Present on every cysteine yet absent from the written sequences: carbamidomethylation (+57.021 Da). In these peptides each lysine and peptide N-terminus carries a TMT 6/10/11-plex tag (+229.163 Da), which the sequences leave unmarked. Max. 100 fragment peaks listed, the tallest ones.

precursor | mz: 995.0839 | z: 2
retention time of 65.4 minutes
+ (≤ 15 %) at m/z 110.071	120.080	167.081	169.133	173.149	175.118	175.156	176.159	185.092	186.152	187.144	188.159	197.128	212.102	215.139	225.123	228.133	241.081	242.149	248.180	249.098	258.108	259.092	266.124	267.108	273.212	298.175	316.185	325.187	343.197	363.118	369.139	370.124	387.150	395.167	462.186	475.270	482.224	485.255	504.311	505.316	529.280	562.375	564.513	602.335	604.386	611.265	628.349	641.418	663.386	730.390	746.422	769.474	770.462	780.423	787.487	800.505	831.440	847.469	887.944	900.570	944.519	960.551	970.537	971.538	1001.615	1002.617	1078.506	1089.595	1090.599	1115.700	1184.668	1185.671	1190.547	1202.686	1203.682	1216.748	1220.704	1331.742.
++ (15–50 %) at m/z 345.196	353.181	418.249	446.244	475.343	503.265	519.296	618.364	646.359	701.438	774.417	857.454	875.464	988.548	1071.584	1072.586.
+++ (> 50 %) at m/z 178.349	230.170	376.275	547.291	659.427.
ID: DTTVQTLTLQPSVK (prob. 99%)
PTMs: only the fixed ones
Formula: C82[13C]8H155N19[15N]2O28
Calculated monoisotopic mass: 1988.1560 Da
Precursor mass error: -1.4 ppm
Cleavages seen: 13 of 13
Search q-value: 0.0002
Protein match: von Willebrand factor A domain-containing protein 8 (VWA8, A3KMH1)
Order not shown by the fragments: none
Ion assignments:
internal-PS-H2O 167.081
internal-PS 185.092
internal-TL-CO 187.144
internal-TL-H2O 197.128
internal-TL 215.139
internal-VQ 228.133
cleaved tag 230.170
internal-LQ 242.149
internal-TLT-H2O 298.175
internal-TLT 316.185
internal-QTL-H2O 325.187
internal-QTL 343.197
b1 345.196
y1 376.275
a2 418.249
b2 446.244
y2 475.343
a3 519.296
b3-H2O 529.280
b3 547.291
y3 562.375
a4 618.364
b4-H2O 628.349
y4-H2O 641.418
b4 646.359
y4 659.427
a5 746.422
y5-H2O 769.474
y5-NH3 770.462
b5 774.417
y5 787.487
a6 847.469
b6-H2O 857.454
b6 875.464
y6 900.570
a7 960.551
b7-H2O 970.537
b7 988.548
y7 1001.615
y7 M+1 1002.617
b8-H2O 1071.584
b8-H2O M+1 1072.586
b8 1089.595
b8 M+1 1090.599
b9-H2O 1184.668
b9 1202.686
b9 M+1 1203.682

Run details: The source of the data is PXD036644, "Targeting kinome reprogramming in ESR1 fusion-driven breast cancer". Organisms in this study: Homo sapiens and Mus musculus. Sample details: material: patient-derived xenograft tumor; clinical group: ER-positive breast cancer; fraction: 05. enzyme=trypsin. The instrument was LTQ Orbitrap, and the fragmentation method was HCD.